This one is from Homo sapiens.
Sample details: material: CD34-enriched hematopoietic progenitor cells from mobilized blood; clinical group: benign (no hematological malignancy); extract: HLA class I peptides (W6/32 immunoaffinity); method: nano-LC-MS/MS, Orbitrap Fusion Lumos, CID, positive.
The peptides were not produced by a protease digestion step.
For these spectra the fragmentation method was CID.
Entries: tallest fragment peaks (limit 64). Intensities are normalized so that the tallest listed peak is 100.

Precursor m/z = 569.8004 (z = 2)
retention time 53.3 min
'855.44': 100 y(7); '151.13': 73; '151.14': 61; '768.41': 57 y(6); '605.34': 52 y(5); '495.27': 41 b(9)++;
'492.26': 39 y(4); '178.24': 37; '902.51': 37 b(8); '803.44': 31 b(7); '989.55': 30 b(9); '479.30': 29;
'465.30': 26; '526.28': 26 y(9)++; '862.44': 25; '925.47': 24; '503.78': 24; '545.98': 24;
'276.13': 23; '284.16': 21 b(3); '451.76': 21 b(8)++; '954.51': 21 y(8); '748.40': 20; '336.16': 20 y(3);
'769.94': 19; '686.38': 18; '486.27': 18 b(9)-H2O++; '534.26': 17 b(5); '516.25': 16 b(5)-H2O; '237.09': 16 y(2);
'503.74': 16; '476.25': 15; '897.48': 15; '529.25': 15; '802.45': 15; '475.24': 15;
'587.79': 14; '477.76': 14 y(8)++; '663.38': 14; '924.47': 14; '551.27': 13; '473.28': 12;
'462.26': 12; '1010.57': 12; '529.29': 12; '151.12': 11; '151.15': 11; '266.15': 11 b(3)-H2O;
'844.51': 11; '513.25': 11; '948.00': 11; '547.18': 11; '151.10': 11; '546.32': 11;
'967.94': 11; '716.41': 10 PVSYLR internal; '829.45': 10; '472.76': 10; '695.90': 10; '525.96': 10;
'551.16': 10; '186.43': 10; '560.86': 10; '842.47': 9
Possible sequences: {"SPVSYLRVSM": "99%"}
Mods: none | Molecular formula: C50H83N13O15S | Precursor mass error: +0.9 ppm | Share of listed intensity explained: 44% | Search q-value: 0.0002 | Protein match: Nuclear pore membrane glycoprotein 210 (NUP210, Q8TEM1) | Organism: Homo sapiens | Precursor neutral mass: 1137.586 Da | Stretches of unproven order: none